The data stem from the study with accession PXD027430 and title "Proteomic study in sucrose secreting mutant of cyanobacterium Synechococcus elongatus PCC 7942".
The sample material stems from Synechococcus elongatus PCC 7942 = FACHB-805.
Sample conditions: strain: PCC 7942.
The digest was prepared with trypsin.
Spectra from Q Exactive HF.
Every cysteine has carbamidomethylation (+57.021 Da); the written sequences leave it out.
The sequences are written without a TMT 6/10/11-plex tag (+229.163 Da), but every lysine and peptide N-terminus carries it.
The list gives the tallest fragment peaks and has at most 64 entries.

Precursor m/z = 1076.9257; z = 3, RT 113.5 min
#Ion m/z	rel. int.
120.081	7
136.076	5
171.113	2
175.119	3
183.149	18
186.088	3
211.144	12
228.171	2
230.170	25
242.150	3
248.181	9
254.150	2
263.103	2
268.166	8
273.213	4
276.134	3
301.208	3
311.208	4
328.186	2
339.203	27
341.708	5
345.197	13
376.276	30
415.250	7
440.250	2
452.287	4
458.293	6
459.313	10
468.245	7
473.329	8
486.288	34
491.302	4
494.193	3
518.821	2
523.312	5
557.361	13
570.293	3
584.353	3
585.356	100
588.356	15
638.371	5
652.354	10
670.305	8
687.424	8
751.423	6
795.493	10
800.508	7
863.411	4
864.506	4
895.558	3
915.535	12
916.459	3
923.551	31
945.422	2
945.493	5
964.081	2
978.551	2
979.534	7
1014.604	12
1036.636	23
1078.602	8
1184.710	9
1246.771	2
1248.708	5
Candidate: ANAVPIQIPIGAESDFQGIVDLVEM(ox)K (0.99)
Mods: oxidation on M25
Chemical formula: C139[13C]8H240N32[15N]2O44S
Monoisotopic mass: 3227.7517 Da
Cleavages seen: 16 of 25
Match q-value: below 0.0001
From protein: Elongation factor G (fusA, Q31PV4)
Position in protein: 157-182
Protein's organism: Synechococcus elongatus
Peak annotations: 376.276 [y1], 523.312 [y2], 652.354 [y3], 751.423 [y4], 864.506 [y5], 979.534 [y6], 1078.602 [y7], 1248.708 [y9], 301.208 [b1], 415.250 [b2], 486.288 [b3], 585.356 [b4], 795.493 [b6], 923.551 [b7], 1036.636 [b8], 1246.771 [b10], 459.313 [y2-CH4SO], 588.356 [y3-CH4SO], 687.424 [y4-CH4SO], 800.508 [y5-CH4SO], 915.535 [y6-CH4SO], 1014.604 [y7-CH4SO], 1184.710 [y9-CH4SO], 273.213 [a1], 458.293 [a3], 557.361 [a4], 895.558 [a7], 171.113 [int. AV], 183.149 [int. PI-CO], 186.088 [int. NA], 211.144 [int. PI], 242.150 [int. IQ], 263.103 [int. DF], 268.166 [int. AVP], 276.134 [int. FQ], 328.186 [int. IVD], 339.203 [int. PIQ], 452.287 [int. PIQI], 468.245 [int. PIGAE], 120.081 [imm(F)], 230.170 [tag ion]